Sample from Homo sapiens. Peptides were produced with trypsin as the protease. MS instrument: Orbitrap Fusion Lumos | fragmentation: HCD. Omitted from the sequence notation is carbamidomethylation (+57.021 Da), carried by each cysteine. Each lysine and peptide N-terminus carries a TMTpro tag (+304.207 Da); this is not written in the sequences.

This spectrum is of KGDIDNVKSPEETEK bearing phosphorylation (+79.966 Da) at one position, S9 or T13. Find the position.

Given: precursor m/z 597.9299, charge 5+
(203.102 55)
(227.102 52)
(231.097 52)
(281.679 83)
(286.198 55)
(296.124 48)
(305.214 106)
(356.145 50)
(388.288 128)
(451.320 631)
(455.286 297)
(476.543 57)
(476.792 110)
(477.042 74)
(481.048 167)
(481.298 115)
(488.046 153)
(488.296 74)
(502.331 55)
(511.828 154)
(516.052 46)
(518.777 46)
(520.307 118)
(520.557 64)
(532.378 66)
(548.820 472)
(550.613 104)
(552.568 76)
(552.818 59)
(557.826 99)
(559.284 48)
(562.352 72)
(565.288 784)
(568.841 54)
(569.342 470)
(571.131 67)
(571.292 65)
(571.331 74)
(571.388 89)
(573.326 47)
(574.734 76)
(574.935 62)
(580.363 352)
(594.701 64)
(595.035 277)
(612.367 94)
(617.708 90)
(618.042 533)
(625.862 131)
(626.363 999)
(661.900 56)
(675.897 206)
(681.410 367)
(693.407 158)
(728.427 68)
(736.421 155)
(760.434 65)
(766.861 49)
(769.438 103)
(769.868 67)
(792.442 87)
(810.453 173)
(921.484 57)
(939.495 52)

It is S9, and not T13, that fits y3 at 681.410, y4 at 810.453 and y5 at 939.495. The location is S9: KGDIDNVKS[+79.9663]PEETEK.

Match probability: 99%
Matched peaks: int. ET-CO (203.102), int. PE (227.102), int. ET (231.097), y2-H2O 2+ (281.679), tag ion (305.214), int. PEE (356.145), y1 (451.320), b3 2+ (455.286), b4 2+ (511.828), y6 2+ (518.777), int. VK (532.378), y2-H2O (562.352), b5 2+ (569.342), y2 (580.363), b8 3+ (595.035), b6 2+ (626.363), b7 2+ (675.897), y3 (681.410), y8-H3PO4 2+ (769.438), y4-H2O (792.442), y4 (810.453), y5-H2O (921.484), y5 (939.495)